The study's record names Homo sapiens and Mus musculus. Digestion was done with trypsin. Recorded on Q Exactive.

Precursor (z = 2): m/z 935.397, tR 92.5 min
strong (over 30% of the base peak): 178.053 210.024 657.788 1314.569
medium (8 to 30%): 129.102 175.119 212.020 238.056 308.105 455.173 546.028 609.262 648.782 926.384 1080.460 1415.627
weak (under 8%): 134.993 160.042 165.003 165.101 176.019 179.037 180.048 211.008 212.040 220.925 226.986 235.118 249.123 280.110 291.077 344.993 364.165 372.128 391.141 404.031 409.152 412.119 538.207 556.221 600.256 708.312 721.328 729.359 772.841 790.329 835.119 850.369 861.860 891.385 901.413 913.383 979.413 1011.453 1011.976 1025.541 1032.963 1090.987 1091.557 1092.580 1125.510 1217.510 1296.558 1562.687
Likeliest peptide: FC(cam)FTPHTEEGC(cam)LSER
Confidence: 99%
Other candidates: -
PTMs: carbamidomethylation on C2 and carbamidomethylation on C11; Calculated monoisotopic mass: 1868.7822 Da; Bond coverage: 10 of 14; Observed mass: 1868.779 Da; Order not shown by the fragments: G10-E14
Ion assignments:
* 175.119 = y1
* 235.118 = int(PH)
* 249.123 = int(FT)
* 280.110 = a2
* 308.105 = b2
* 391.141 = int(C(cam)FT-H2O)
* 409.152 = int(C(cam)FT)
* 455.173 = b3
* 538.207 = b4-H2O
* 556.221 = b4
* 600.256 = y10-H2O^2
* 609.262 = y10^2
* 648.782 = y11-H2O^2
* 657.788 = y11^2
* 708.312 = y12^2
* 721.328 = y6
* 772.841 = y13-H2O^2
* 790.329 = b6
* 850.369 = y7
* 861.860 = y14^2
* 891.385 = b7
* 926.384 = precursor-H2O^2
* 979.413 = y8
* 1080.460 = y9
* 1217.510 = y10
* 1296.558 = y11-H2O
* 1314.569 = y11
* 1415.627 = y12
* 1562.687 = y13